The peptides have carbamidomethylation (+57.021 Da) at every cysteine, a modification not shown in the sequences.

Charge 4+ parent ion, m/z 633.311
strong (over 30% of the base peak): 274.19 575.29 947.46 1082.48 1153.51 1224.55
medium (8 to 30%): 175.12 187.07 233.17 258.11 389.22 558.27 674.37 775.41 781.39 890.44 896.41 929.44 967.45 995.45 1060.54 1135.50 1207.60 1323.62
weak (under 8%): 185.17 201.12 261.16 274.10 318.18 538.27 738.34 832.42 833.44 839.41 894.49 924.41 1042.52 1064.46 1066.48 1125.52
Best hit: SALEHSGVDADAAVFIGDTVWDVR (confidence 0.99)
Mods: none
Molecular formula: C111H168N30O38
Monoisotopic mass: 2529.2136 Da
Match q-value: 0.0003
Measured neutral mass: 2529.215 Da
Peak assignments: 175.12 (y1), 274.19 (y2), 389.22 (y3), 575.29 (y4), 674.37 (y5), 775.41 (y6), 890.44 (y7), 947.46 (y8), 1060.54 (y9), 1207.60 (y10), 538.27 (b5), 781.39 (b8), 896.41 (b9), 967.45 (b10), 1082.48 (b11), 1153.51 (b12), 1224.55 (b13), 1323.62 (b14), 558.27 (y4-NH3), 929.44 (y8-H2O), 1042.52 (y9-H2O), 1064.46 (b11-H2O), 1135.50 (b12-H2O), 1125.52 (a12), 187.07 (internal DA), 201.12 (internal TV), 233.17 (internal FI-CO), 258.11 (internal ADA), 261.16 (internal FI), 274.10 (internal GDT), 318.18 (internal AVF)

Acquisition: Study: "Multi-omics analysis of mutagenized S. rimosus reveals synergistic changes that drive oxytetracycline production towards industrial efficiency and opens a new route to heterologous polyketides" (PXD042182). The sample was prepared from Streptomyces rimosus subsp. rimosus. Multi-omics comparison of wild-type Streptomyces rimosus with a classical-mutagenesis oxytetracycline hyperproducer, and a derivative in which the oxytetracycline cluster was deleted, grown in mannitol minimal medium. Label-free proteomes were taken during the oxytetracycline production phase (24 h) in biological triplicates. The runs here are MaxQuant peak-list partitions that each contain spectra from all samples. Recorded for this sample: material: cells. Enzymatic digestion was performed using trypsin. Instrument for these spectra: Q Exactive HF. Processing: isotope clusters collapsed and converted to charge 1; other peaks left as measured.